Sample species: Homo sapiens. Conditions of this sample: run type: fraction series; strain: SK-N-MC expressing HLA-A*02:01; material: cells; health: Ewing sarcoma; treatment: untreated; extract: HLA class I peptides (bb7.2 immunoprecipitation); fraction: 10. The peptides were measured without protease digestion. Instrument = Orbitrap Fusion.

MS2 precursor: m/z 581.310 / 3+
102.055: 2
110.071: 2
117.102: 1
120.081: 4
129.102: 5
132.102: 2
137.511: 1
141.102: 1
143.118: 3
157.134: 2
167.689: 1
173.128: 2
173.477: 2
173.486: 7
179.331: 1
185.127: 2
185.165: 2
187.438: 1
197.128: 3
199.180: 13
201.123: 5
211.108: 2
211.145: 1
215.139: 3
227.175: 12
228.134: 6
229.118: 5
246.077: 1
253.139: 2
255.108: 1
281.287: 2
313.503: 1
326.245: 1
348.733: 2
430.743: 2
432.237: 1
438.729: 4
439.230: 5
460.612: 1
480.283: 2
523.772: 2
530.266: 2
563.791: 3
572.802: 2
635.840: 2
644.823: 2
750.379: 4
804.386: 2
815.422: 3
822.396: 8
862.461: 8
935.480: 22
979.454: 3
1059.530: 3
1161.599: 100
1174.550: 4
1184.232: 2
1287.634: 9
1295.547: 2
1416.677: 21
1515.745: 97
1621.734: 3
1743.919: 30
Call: ILVELDGDVNGHKFSV, 90%
PTMs: none
Elemental formula: C78H124N20O25
Theoretical neutral mass: 1740.9046 Da
Intensity explained: 38%
Cleavages seen: 6 of 15
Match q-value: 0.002
Protein match: Green fluorescent protein (GFP, P42212)
Taxon: Aequorea victoria
Measured neutral mass: 1740.908 Da
Explained peaks:
y4+: 480.283
y10+: 1059.530
y10++: 530.266
y11+: 1174.550
y12+: 1287.634
y13+: 1416.677
y14+: 1515.745
b2+: 227.175
b3+: 326.245
a2+: 199.180
Imm-E: 102.055
Imm-H: 110.071
Imm-F: 120.081